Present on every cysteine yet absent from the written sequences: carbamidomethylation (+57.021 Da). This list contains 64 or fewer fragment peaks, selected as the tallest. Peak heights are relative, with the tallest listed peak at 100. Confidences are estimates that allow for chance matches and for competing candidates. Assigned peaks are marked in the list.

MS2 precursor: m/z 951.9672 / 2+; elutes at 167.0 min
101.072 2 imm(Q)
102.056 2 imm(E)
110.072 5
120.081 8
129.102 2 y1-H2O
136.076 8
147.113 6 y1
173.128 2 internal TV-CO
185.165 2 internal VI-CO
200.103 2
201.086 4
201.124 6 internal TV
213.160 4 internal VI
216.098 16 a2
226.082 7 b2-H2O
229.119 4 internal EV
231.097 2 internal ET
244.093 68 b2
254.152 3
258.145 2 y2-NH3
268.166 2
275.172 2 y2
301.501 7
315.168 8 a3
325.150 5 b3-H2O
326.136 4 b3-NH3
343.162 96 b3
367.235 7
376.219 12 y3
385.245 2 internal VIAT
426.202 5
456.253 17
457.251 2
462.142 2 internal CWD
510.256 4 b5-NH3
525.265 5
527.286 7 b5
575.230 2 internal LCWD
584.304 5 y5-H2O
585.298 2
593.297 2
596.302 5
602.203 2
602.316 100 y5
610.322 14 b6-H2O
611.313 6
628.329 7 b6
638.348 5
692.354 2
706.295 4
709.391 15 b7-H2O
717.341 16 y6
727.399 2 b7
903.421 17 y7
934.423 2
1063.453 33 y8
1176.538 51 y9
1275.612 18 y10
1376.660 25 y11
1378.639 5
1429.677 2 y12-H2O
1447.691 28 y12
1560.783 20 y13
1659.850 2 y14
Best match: NEVIATVLCWDPETQK
Match probability: 0.99
Precursor mass error: +0.3 ppm; Share of listed intensity explained: 85%; Cleavages seen: 13 of 15; Protein match: Kelch like family member 6 (KLHL6, F1P3D7); Protein's organism: Gallus gallus; Measured neutral mass: 1901.920 Da; Residues the ladder does not order: N1-E2, P12-E13

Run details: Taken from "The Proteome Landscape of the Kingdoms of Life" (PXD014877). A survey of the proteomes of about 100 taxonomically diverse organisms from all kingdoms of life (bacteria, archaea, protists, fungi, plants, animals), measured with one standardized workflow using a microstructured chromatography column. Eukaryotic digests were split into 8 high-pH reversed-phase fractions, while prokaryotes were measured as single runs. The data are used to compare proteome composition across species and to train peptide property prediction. Recorded for this sample: organism: Gallus gallus; fraction: high-pH fraction 7. The enzyme used for digestion was trypsin. The fragmentation method was HCD, and the measurements were made on Q Exactive.